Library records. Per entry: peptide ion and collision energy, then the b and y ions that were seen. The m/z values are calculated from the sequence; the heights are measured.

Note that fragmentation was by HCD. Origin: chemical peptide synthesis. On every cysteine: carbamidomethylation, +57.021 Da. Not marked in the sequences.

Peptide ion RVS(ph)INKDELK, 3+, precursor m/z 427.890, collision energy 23
147.113 = 60 [y1]
256.177 = 47 [b2]
260.197 = 100 [y2]
316.684 = 14 [y5 2+]
373.706 = 10 [y6 2+]
430.248 = 18 [y7 2+]
447.216 = 18 [b7 2+]
504.266 = 60 [y4]
511.737 = 41 [b8 2+]
568.279 = 8 [b9 2+]
632.361 = 20 [y5]
650.302 = 8 [b5]
746.404 = 8 [y6]

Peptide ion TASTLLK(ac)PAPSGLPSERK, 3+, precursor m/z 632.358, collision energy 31
173.092 = 31 [b2]
260.124 = 6 [b3]
303.214 = 4 [y2]
308.674 = 11 [y5 2+]
361.172 = 2 [b4]
379.226 = 5 [b7 2+]
427.753 = 2 [b8 2+]
474.256 = 6 [b5]
485.769 = 58 [y9 2+]
519.289 = 3 [y4]
521.288 = 8 [y10 2+]
569.814 = 59 [y11 2+]
587.340 = 4 [b6]
616.341 = 44 [y5]
654.867 = 46 [y12 2+]
711.409 = 13 [y13 2+]
729.425 = 3 [y6]
757.445 = 4 [b7]
767.951 = 11 [y14 2+]
786.447 = 9 [y7]
818.475 = 7 [y15 2+]
861.991 = 21 [y16 2+]
873.479 = 10 [y8]
897.510 = 2 [y17 2+]
970.532 = 73 [y9]
1041.569 = 8 [y10]
1138.621 = 100 [y11]
1308.727 = 6 [y12]
1421.811 = 1 [y13]

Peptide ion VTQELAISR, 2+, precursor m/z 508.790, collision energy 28
175.119 = 5 [y1]
201.123 = 31 [b2]
262.151 = 25 [y2]
280.182 = 2 [y5 2+]
329.182 = 4 [b3]
375.235 = 27 [y3]
408.732 = 21 [y7 2+]
446.272 = 60 [y4]
458.225 = 12 [b4]
459.256 = 27 [y8 2+]
559.356 = 60 [y5]
571.309 = 4 [b5]
642.346 = 3 [b6]
688.399 = 91 [y6]
816.457 = 100 [y7]
917.505 = 28 [y8]

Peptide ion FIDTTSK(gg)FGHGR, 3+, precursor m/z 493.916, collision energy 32
175.119 = 7 [y1]
232.140 = 22 [y2]
261.160 = 18 [b2]
287.148 = 1 [y5 2+]
369.199 = 16 [y3]
376.187 = 5 [b3]
408.217 = 11 [y6 2+]
426.221 = 47 [y4]
451.733 = 25 [y7 2+]
477.234 = 3 [b4]
502.257 = 36 [y8 2+]
552.781 = 32 [y9 2+]
573.289 = 70 [y5]
610.294 = 100 [y10 2+]
653.315 = 1 [b11 2+]
666.836 = 18 [y11 2+]
815.427 = 21 [y6]
902.459 = 29 [y7]
1003.507 = 17 [y8]
1104.554 = 1 [y9]
1219.581 = 1 [y10]

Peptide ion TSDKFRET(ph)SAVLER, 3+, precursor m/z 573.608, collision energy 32
175.119 = 48 [y1]
189.087 = 37 [b2]
304.114 = 7 [b3]
304.162 = 10 [y2]
368.193 = 10 [b6 2+]
417.246 = 48 [y3]
432.714 = 12 [b7 2+]
516.314 = 46 [y4]
570.774 = 14 [y9 2+]
579.277 = 4 [b5]
587.351 = 30 [y5]
644.308 = 52 [y10 2+]
651.790 = 6 [b11 2+]
674.383 = 100 [y6]
708.356 = 61 [y11 2+]
765.869 = 67 [y12 2+]
809.385 = 24 [y13 2+]

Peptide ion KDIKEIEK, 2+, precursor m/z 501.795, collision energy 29
147.113 = 100 [y1]
357.213 = 43 [b3]
389.239 = 9 [y3]
518.282 = 23 [y4]
614.351 = 20 [b5]
646.377 = 50 [y5]
727.435 = 4 [b6]
856.477 = 35 [b7]
874.488 = 3 [y7]

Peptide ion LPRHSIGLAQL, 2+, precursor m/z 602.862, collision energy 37
132.102 = 19 [y1]
260.160 = 17 [y2]
296.172 = 13 [b5 2+]
331.198 = 4 [y3]
352.714 = 8 [b6 2+]
367.245 = 22 [b3]
381.224 = 100 [b7 2+]
437.767 = 70 [b8 2+]
444.282 = 3 [y4]
473.285 = 37 [b9 2+]
504.304 = 14 [b4]
537.314 = 8 [b10 2+]
546.320 = 5 [y10 2+]
591.336 = 25 [b5]
704.420 = 27 [b6]
761.442 = 90 [b7]
874.526 = 49 [b8]
945.563 = 79 [b9]
1073.621 = 11 [b10]
1091.632 = 6 [y10]

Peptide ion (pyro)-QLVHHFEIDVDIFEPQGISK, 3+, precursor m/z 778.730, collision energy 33
147.113 = 15 [y1]
225.123 = 3 [b2]
234.145 = 17 [y2]
315.184 = 3 [y6 2+]
347.229 = 3 [y3]
373.193 = 5 [b6 2+]
404.250 = 18 [y4]
437.714 = 31 [b7 2+]
461.251 = 8 [b4]
494.256 = 14 [b8 2+]
532.309 = 4 [y5]
551.769 = 80 [b9 2+]
598.310 = 20 [b5]
601.304 = 5 [b10 2+]
629.362 = 100 [y6]
658.817 = 77 [b11 2+]
715.359 = 5 [b12 2+]
745.378 = 13 [b6]
758.404 = 19 [y7]
874.421 = 27 [b7]
905.473 = 44 [y8]
987.505 = 11 [b8]
1018.557 = 8 [y9]
1102.532 = 24 [b9]
1133.584 = 13 [y10]
1201.600 = 6 [b10]
1232.652 = 3 [y11]
1316.627 = 36 [b11]
1429.711 = 6 [b12]

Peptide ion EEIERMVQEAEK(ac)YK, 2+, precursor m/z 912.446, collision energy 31
147.113 = 35 [y1]
259.092 = 6 [b2]
310.176 = 76 [y2]
372.177 = 4 [b3]
480.282 = 58 [y3]
572.769 = 10 [b9 2+]
609.324 = 17 [y4]
657.320 = 12 [b5]
662.340 = 15 [y10 2+]
680.361 = 19 [y5]
757.861 = 5 [b12 2+]
783.403 = 26 [y12 2+]
788.361 = 6 [b6]
809.404 = 17 [y6]
847.925 = 14 [y13 2+]
887.429 = 25 [b7]
937.463 = 10 [y7]
1015.488 = 24 [b8]
1036.531 = 4 [y8]
1144.530 = 40 [b9]
1167.571 = 6 [y9]
1215.567 = 37 [b10]
1344.610 = 100 [b11]
1514.716 = 64 [b12]
1677.779 = 21 [b13]

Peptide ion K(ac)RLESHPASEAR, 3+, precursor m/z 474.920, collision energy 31
175.119 = 5 [y1]
246.156 = 20 [y2]
315.664 = 79 [y6 2+]
327.214 = 2 [b2]
375.199 = 3 [y3]
384.193 = 2 [y7 2+]
397.219 = 18 [b6 2+]
427.709 = 4 [y8 2+]
445.746 = 3 [b7 2+]
462.231 = 31 [y4]
481.264 = 5 [b8 2+]
524.780 = 2 [b9 2+]
533.268 = 39 [y5]
569.341 = 21 [b4]
589.302 = 6 [b10 2+]
630.321 = 100 [y6]
656.373 = 38 [b5]
793.432 = 52 [b6]

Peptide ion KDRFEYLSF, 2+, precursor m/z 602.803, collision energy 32
166.086 = 89 [y1]
244.129 = 2 [b2]
253.118 = 100 [y2]
338.674 = 7 [b5 2+]
366.202 = 3 [y3]
400.230 = 6 [b3]
420.206 = 31 [b6 2+]
476.748 = 41 [b7 2+]
520.264 = 28 [b8 2+]
529.266 = 6 [y4]
547.299 = 4 [b4]
676.341 = 40 [b5]
839.405 = 70 [b6]
952.489 = 79 [b7]
961.478 = 6 [y7]
1039.521 = 17 [b8]
1076.505 = 7 [y8]

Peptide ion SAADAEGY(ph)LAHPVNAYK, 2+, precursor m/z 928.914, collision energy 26
147.113 = 6 [y1]
159.076 = 9 [b2]
230.114 = 3 [b3]
310.176 = 11 [y2]
345.140 = 13 [b4]
381.213 = 7 [y3]
416.178 = 10 [b5]
495.256 = 14 [y4]
545.220 = 12 [b6]
594.325 = 3 [y5]
602.242 = 4 [b7]
656.808 = 10 [y11 2+]
691.377 = 100 [y6]
721.329 = 12 [y12 2+]
738.811 = 1 [b14 2+]
756.848 = 41 [y13 2+]
774.330 = 7 [b15 2+]
814.361 = 25 [y14 2+]
828.436 = 35 [y7]
845.271 = 12 [b8]
849.880 = 38 [y15 2+]
855.862 = 4 [b16 2+]
885.398 = 5 [y16 2+]
899.473 = 23 [y8]
958.355 = 11 [b9]
1012.557 = 21 [y9]
1029.392 = 12 [b10]
1166.451 = 55 [b11]
1255.587 = 9 [y10]
1312.609 = 42 [y11]
1362.573 = 8 [b13]
1441.651 = 10 [y12]
1512.688 = 6 [y13]
1547.653 = 7 [b15]
1627.715 = 2 [y14]
1710.716 = 4 [b16]

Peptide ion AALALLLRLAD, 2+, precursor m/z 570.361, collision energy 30
143.081 = 18 [b2]
205.082 = 13 [y2]
256.166 = 72 [b3]
327.203 = 56 [b4]
411.782 = 35 [b8 2+]
440.287 = 25 [b5]
474.267 = 26 [y4]
553.371 = 9 [b6]
587.351 = 69 [y5]
700.435 = 97 [y6]
813.519 = 100 [y7]
822.556 = 19 [b8]
884.556 = 84 [y8]
935.640 = 16 [b9]
997.640 = 19 [y9]